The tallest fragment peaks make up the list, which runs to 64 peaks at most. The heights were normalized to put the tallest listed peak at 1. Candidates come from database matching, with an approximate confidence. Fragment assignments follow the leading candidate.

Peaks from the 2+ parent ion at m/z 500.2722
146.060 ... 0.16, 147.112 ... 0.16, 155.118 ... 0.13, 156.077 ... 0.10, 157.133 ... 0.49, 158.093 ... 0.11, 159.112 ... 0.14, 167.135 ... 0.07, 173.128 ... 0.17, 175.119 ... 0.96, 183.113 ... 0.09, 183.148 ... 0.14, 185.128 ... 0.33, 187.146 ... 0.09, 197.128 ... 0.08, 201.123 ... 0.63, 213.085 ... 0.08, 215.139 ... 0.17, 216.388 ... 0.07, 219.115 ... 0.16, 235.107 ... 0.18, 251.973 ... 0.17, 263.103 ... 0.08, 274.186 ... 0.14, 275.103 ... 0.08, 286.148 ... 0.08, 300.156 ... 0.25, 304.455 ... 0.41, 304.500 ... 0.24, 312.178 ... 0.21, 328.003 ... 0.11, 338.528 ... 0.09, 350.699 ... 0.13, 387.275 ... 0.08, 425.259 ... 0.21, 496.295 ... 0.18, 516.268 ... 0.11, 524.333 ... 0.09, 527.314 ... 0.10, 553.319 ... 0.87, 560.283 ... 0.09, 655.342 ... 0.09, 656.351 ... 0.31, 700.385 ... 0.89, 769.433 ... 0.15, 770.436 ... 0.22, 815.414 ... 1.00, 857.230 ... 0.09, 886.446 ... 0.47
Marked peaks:
y1 +R: 175.119
y2 +H: 312.178
y3 +L: 425.259
y4 +A: 496.295
y5 +G: 553.319
y6 +F: 700.385
y6^2: 350.699
y7 +D: 815.414
y8 +A: 886.446
b2 +LA: 185.128
b3 +D: 300.156
y1-NH3: 158.093
a2: 157.133
DF-CO internal: 235.107
DF internal: 263.103
Interpretation: LADFGALHR (almost certain, 99%)
PTMs: none
Formula: C45H70N14O12
Calculated monoisotopic mass: 998.5298 Da
Precursor mass error: +0.1 ppm
Intensity explained: 56%
Cleavages seen: 8 of 8
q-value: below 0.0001
Order taken from the database: none

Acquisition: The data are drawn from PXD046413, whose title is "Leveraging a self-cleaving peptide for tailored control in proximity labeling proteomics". Taxonomy: Homo sapiens. Sample conditions: material: cells; extract: streptavidin pull-down of biotinylated proteins. Enzyme: trypsin. Instrument = Q Exactive HF. The peak lists were processed by MaxQuant, which moves fragments of known charge to their 1+ m/z.